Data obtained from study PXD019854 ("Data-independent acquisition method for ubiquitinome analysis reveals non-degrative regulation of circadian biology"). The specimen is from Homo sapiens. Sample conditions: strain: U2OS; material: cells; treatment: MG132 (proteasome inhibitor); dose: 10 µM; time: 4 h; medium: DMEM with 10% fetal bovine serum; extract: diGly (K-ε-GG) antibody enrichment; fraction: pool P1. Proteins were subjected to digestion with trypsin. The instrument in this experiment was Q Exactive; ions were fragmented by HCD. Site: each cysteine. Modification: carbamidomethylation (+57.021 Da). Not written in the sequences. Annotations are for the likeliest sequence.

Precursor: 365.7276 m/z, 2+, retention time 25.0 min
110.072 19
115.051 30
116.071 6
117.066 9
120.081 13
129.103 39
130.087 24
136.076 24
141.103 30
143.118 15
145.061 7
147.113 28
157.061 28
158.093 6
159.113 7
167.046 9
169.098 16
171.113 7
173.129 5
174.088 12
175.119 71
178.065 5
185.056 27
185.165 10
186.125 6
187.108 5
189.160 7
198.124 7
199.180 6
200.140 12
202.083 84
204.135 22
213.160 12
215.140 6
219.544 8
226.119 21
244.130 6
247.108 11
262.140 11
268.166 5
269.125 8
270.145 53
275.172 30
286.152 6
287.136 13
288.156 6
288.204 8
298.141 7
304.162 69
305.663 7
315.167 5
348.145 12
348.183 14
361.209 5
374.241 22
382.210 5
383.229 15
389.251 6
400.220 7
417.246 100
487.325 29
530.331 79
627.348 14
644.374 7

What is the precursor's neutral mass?
The neutral mass is 729.441 Da, from (m/z − 1.00728) × 2.

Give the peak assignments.
117.066 [a2]; 129.103 [y1-H2O]; 130.087 [y1-NH3]; 145.061 [b2]; 147.113 [y1]; 186.125 [y2-H2O]; 187.108 [y2-NH3]; 204.135 [y2]; 226.119 [b3-H2O]; 244.130 [b3]; 275.172 [y3]; 374.241 [y4]; 487.325 [y5]

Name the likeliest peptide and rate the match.
1. GSVLVAGK, probability 98%

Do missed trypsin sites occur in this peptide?
None present.

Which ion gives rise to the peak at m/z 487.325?
m/z 487.325 is y5: the last 5 residues (LVAGK), charge 1+.

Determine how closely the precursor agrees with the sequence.
We calculate m/z 365.7265, so the error is +3.0 ppm.

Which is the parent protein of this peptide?
Translation initiation factor IF-2, mitochondrial (MTIF2, P46199), residues 384 to 391.